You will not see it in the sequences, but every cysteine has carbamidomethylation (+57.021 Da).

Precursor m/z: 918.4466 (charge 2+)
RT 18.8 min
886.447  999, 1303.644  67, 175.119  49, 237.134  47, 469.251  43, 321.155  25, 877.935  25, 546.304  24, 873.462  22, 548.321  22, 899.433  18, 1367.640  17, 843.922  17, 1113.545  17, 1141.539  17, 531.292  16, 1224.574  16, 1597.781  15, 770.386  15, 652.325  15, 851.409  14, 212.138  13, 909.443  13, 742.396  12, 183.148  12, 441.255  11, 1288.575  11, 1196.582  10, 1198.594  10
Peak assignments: [(175.119, "y1"), (548.321, "y4"), (1367.640, "y12"), (469.251, "b5"), (770.386, "b8"), (899.433, "b9"), (1141.539, "b12"), (1288.575, "b13"), (321.155, "y2-NH3"), (531.292, "y4-NH3"), (873.462, "y8-CH4SO"), (1303.644, "y12-CH4SO"), (1224.574, "b13-CH4SO"), (1597.781, "b16-CH4SO"), (441.255, "a5"), (742.396, "a8"), (1113.545, "a12"), (886.447, "prec-CH4SO++"), (909.443, "prec-H2O++")]
Top hit: SGAPRPGFEGGQM(ox)PLYR (90%)
Chemical formula: C80H122N24O24S
Calculated mass: 1834.8785 Da
Mass error: +0.1 ppm
Intensity explained: 88%
Backbone bonds with an ion: 6 of 16
Organism: Roseburia intestinalis
Neutral mass: 1834.879 Da
Order not shown by the fragments: S1-R5, P6-F8, G10-Q12, P14-Y16

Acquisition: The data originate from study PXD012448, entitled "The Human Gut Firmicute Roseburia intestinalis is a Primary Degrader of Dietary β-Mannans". Organism of origin: Roseburia intestinalis L1-82. The sample: strain: L1-82; genome: PRJNA30005; medium: YCFA with 0.5% acetylated galactoglucomannan; time: mid-exponential phase. Enzyme used for proteolysis: trypsin. MS2 spectra: HCD, acquired on Q Exactive.